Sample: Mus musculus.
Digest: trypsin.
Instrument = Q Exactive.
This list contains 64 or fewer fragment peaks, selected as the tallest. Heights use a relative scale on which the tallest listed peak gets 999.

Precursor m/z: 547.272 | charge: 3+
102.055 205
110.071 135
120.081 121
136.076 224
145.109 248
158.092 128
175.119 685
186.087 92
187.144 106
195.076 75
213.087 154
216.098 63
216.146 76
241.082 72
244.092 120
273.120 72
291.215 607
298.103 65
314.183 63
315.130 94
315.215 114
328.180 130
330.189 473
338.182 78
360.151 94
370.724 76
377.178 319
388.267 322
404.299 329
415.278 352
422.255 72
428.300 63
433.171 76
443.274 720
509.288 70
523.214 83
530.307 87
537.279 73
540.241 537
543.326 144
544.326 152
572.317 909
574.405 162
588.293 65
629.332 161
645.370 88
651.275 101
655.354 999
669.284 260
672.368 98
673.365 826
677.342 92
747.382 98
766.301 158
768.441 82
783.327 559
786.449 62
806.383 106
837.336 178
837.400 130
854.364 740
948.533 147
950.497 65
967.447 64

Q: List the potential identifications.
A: [iTRAQ4plex]-AGGIETIANEYSDR
Posterior probability: 99%
Alternative assignments: none

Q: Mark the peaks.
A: 655.35 [b6-H2O], 572.32 [b5], 673.37 [b6], 854.36 [y7], 443.27 [b4], 175.12 [y1], 783.33 [y6], 540.24 [y4], 330.19 [b3], 415.28 [a4], 377.18 [y3], 669.28 [y5], 145.11 [tag ion], 136.08 [Imm-Y], 102.06 [Imm-E], 837.34 [y7-NH3], 766.30 [y6-NH3], 158.09 [y1-NH3], 244.09 [NE internal], 651.28 [y5-H2O], 315.13 [ANE internal], 360.15 [y3-NH3], 186.09 [AN internal], 645.37 [a6], 523.21 [y4-NH3], 768.44 [b7-H2O], 216.15 [b1], 273.12 [y2-NH3], 967.45 [y8], 216.10 [NE-CO internal], 786.45 [b7]

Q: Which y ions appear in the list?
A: y1, y3, y4, y5, y6, y7 and y8.